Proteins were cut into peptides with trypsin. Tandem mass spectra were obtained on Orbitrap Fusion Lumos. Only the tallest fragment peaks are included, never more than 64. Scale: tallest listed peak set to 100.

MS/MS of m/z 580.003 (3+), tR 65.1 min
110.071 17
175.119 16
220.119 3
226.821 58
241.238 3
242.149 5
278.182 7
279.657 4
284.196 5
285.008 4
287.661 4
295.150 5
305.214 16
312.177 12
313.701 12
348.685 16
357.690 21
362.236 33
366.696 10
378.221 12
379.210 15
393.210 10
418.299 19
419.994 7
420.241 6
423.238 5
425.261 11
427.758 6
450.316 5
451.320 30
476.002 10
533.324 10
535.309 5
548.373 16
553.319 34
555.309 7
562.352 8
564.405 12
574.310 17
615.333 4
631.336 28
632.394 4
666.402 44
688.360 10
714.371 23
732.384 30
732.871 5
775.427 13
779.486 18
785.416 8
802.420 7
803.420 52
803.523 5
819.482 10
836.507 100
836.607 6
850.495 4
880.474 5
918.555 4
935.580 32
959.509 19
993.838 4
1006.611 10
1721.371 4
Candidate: (tmtpro)-GPN(deam)GTAVGLLQLHR (confidence 0.50) / (tmtpro)-GPN(deam)GTAVGILQLHR (confidence 0.50)
Leucine and isoleucine cannot be told apart here.
Observed mass: 1736.987 Da
Peak assignments (top candidate): 110.071 is imm(H), 175.119 is y1, 242.149 is int(LQ), 284.196 is int(GLL), 295.150 is y2-NH3, 305.214 is whole tag, 312.177 is y2, 362.236 is b1, 379.210 is int(QLH), 425.261 is y3, 535.309 is y4-H2O, 553.319 is y4, 574.310 is b3, 631.336 is b4, 666.402 is y5, 714.371 is b5-H2O, 732.384 is b5, 775.427 is a6, 779.486 is y6, 785.416 is b6-H2O, 803.420 is b6, 819.482 is y7-NH3, 836.507 is y7, 918.555 is y8-NH3, 935.580 is y8, 959.509 is b8, 1006.611 is y9